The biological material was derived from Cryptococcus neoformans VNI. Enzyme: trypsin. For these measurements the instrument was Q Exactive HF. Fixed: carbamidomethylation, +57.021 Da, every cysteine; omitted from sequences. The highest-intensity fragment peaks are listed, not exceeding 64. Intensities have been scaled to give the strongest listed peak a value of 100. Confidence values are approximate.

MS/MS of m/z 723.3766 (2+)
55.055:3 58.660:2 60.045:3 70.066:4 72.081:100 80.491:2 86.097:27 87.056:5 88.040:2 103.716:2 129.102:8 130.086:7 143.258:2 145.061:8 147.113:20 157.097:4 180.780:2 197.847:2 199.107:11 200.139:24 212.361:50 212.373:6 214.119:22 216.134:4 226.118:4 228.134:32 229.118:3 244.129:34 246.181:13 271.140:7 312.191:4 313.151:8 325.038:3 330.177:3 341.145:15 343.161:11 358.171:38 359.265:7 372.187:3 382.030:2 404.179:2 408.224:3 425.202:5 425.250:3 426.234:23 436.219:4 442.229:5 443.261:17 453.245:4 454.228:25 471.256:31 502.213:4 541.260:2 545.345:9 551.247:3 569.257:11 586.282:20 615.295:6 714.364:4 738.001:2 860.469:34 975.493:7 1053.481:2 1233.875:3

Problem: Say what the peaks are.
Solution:
60.045  a1+
70.066  Imm-P
72.081  Imm-V
86.097  Imm-L/I
87.056  Imm-N
88.040  Imm-D
129.102  y1-H2O+
130.086  y1-NH3+
145.061  b2+
147.113  y1+
157.097  internal GV
200.139  internal NL-CO
214.119  internal VN
216.134  a3+
226.118  b3-H2O+
228.134  internal NL
229.118  internal LD
244.129  b3+
246.181  y2+
271.140  internal GVN
330.177  a4+
341.145  b4-NH3+
343.161  internal NLD
358.171  b4+
359.265  y3+
442.229  internal VNLD
443.261  a5+
453.245  b5-H2O+
454.228  b5-NH3+
471.256  b5+
502.213  internal PSMW
545.345  y4+
569.257  b6-NH3+
586.282  b6+
615.295  internal PSMWI
714.364  precursor-H2O++
860.469  y7+
975.493  y8+

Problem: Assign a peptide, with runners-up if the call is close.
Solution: SGVNLDPSMWIVK, probability 99%

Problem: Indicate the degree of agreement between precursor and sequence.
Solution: Theoretical m/z = 723.3765, thus error = +0.1 ppm.

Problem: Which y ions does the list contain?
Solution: y1, y2, y3, y4, y7 and y8.

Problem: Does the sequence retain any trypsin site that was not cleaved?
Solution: None present.

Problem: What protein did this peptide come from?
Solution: VWFA domain-containing protein (CNAG_02585, J9VI43), residues 454 to 466.